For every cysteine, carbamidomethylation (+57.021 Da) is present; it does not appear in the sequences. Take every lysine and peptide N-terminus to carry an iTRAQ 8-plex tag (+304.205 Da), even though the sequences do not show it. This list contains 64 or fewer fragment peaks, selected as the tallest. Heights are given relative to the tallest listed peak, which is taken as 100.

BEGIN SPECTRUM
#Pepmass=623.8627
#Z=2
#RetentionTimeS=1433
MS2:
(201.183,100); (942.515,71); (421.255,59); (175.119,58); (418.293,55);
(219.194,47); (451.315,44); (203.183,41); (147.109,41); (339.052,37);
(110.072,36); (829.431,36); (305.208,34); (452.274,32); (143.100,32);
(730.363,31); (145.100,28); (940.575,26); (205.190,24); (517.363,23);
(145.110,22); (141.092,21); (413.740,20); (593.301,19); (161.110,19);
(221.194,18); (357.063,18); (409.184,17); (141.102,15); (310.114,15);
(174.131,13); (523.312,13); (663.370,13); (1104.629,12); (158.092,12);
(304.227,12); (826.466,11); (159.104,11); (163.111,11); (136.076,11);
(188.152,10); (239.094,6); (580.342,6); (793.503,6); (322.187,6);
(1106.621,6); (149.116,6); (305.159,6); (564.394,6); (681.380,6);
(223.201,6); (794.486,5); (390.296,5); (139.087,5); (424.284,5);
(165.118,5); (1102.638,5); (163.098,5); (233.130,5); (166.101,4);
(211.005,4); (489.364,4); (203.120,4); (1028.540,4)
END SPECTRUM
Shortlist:
1. LVHGDVFR - very strong
Mass error: -2.3 ppm | Matched intensity: 32% | Bond coverage: 6 of 7
Fragment matches: 421.26 = y3 | 175.12 = y1 | 418.29 = b1 | 110.07 = imm H | 829.43 = y7 | 730.36 = y6 | 517.36 = b2 | 413.74 = b5++ | 593.30 = y5 | 409.18 = int VHGD | 310.11 = int HGD | 158.09 = y1-NH3 | 826.47 = b5 | 322.19 = y2 | 305.16 = y2-NH3 | 489.36 = a2

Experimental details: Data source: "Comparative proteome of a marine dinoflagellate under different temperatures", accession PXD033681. Taxonomy: Prorocentrum donghaiense. The study asks how temperature changes the proteome of the marine dinoflagellate Prorocentrum donghaiense. Cultures were acclimated semi-continuously at 19, 22, 25 and 28 °C, and two biological replicates per temperature were combined in one iTRAQ 8-plex set that was fractionated before LC-MS/MS. Trizol protein extraction, reduction/alkylation, trypsin digestion, C18 desalting, iTRAQ 8-plex labelling, high-pH reversed-phase fractionation, nano-LC-MS/MS on a Q Exactive. Sample conditions: material: cells; medium: K medium in filtered seawater (30 psu); itraq mix: 19, 22, 25 and 28 °C, two biological replicates each. The proteins were cleaved with trypsin. MS/MS on Q Exactive, fragmentation by HCD.